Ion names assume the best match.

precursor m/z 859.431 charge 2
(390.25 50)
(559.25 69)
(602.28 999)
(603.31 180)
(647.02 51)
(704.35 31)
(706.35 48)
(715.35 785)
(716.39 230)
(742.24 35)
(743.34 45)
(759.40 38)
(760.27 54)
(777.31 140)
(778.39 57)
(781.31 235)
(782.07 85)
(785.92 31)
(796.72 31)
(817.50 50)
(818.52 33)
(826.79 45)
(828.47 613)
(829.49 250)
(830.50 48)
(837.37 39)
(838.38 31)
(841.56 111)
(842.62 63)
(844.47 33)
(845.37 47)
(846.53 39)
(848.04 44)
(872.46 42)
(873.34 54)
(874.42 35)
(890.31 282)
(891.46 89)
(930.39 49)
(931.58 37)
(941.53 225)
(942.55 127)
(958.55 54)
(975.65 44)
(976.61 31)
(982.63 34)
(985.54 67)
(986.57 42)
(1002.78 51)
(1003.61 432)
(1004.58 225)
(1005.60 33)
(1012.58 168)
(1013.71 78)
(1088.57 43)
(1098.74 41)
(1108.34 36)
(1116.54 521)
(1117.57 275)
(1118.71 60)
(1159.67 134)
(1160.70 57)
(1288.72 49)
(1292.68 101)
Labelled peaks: 390.25 (y3), 559.25 (b5), 602.28 (y5), 603.31 (y5 M+1), 706.35 (b6), 715.35 (y6), 716.39 (y6 M+1), 759.40 (b7-H2O), 777.31 (b7), 778.39 (b7 M+1), 828.47 (y7), 829.49 (y7 M+1), 872.46 (b8-H2O), 890.31 (b8), 891.46 (b8 M+1), 941.53 (y8), 942.55 (y8 M+1), 985.54 (b9-H2O), 986.57 (b9-H2O M+1), 1003.61 (b9), 1004.58 (b9 M+1), 1012.58 (y9), 1013.71 (y9 M+1), 1088.57 (a10), 1116.54 (b10), 1117.57 (b10 M+1), 1159.67 (y10), 1160.70 (y10 M+1), 1288.72 (y11)
Hits:
#1 WGGEEFAIILPDTNR | 0.99
PTMs: none
Intensity explained: 77%
Bond coverage: 8 of 14
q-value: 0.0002

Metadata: The sample: run type: fraction series; organism: Methanosaeta and Candidatus Velamenicoccus archaeovorus (enrichment culture); material: cells; medium: methanogenic medium with limonene as carbon source; extract: 10 000 S pellet (10kS cells); fraction: gel slice 01. Cleavage enzyme: trypsin. These are CID spectra acquired on LTQ Orbitrap Velos. Fragment m/z values are accurate only to about 0.5.